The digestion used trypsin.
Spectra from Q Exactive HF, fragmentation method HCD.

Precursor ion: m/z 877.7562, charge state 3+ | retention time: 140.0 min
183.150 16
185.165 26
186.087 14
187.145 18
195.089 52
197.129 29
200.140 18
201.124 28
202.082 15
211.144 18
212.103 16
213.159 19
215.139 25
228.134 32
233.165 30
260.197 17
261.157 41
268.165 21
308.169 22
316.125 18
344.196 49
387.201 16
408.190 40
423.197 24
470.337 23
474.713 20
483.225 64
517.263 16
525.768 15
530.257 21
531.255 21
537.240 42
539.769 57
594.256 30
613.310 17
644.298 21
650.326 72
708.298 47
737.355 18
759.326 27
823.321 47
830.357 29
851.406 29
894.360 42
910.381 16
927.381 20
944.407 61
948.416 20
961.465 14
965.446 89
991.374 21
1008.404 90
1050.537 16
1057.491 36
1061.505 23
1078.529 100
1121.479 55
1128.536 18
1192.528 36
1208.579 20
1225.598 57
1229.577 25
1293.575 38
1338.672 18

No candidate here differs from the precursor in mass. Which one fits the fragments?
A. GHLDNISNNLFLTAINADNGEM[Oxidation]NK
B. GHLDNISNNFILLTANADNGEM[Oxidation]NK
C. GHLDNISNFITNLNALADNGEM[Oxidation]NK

Answer: A

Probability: 0.99
What each peak is: 186.087 int NA | 187.145 int LT-CO | 195.089 b2 | 197.129 int LT-H2O | 200.140 int NI-CO | 201.124 int IS | 202.082 int SN | 212.103 b4^2 | 215.139 int LT | 228.134 int NI | 261.157 y2 | 308.169 b3 | 316.125 int SNN | 408.190 y3 | 423.197 b4 | 474.713 b9-NH3^2 | 483.225 b9^2 | 530.257 y5-CH4SO | 531.255 b10-NH3^2 | 537.240 b5 | 539.769 b10^2 | 594.256 y5 | 613.310 b11^2 | 644.298 y6-CH4SO | 650.326 b6 | 708.298 y6 | 737.355 b7 | 759.326 y7-CH4SO | 823.321 y7 | 851.406 b8 | 894.360 y8 | 944.407 y9-CH4SO | 948.416 b9-NH3 | 965.446 b9 | 991.374 y9-NH3 | 1008.404 y9 | 1050.537 a10 | 1057.491 y10-CH4SO | 1061.505 b10-NH3 | 1078.529 b10 | 1121.479 y10 | 1192.528 y11 | 1208.579 b11-NH3 | 1225.598 b11 | 1229.577 y12-CH4SO | 1293.575 y12 | 1338.672 b12